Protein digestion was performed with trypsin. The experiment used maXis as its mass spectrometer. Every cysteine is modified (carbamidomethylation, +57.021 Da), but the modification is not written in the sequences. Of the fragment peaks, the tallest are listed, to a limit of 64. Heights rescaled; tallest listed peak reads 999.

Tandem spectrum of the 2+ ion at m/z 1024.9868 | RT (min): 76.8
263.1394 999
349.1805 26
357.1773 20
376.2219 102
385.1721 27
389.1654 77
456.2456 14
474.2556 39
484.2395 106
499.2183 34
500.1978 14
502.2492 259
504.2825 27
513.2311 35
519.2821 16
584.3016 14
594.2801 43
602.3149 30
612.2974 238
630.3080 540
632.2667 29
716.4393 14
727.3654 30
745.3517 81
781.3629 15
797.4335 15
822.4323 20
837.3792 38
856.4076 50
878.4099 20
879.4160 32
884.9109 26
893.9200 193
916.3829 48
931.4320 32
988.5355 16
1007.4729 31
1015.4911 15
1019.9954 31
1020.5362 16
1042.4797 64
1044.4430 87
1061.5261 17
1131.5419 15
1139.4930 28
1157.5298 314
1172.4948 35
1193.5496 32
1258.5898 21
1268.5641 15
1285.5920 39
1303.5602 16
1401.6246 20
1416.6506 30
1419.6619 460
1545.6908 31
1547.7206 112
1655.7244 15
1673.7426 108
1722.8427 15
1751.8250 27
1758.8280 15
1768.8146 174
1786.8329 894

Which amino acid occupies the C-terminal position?
Phenylalanine, symbol F.

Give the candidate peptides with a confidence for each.
1. SSVDIQPEWNM[+15.9949]LEQIPF - 0.99

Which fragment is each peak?
m/z 263.14: y2
m/z 376.22: y3
m/z 504.28: y4
m/z 1007.47: y8
m/z 1193.55: y9
m/z 1419.66: y11
m/z 1547.72: y12
m/z 389.17: b4
m/z 502.25: b5
m/z 630.31: b6
m/z 727.37: b7
m/z 856.41: b8
m/z 1042.48: b9
m/z 1303.56: b11
m/z 1416.65: b12
m/z 1545.69: b13
m/z 1673.74: b14
m/z 1786.83: b15
m/z 1758.83: y14-NH3
m/z 484.24: b5-H2O
m/z 612.30: b6-H2O
m/z 1139.49: b10-NH3
m/z 1655.72: b14-H2O
m/z 1722.84: b15-CH4SO
m/z 1768.81: b15-H2O
m/z 474.26: a5
m/z 602.31: a6
m/z 357.18: DIQ internal
m/z 456.25: VDIQ internal

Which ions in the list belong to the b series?
b4, b5, b6, b7, b8, b9, b11, b12, b13, b14 and b15.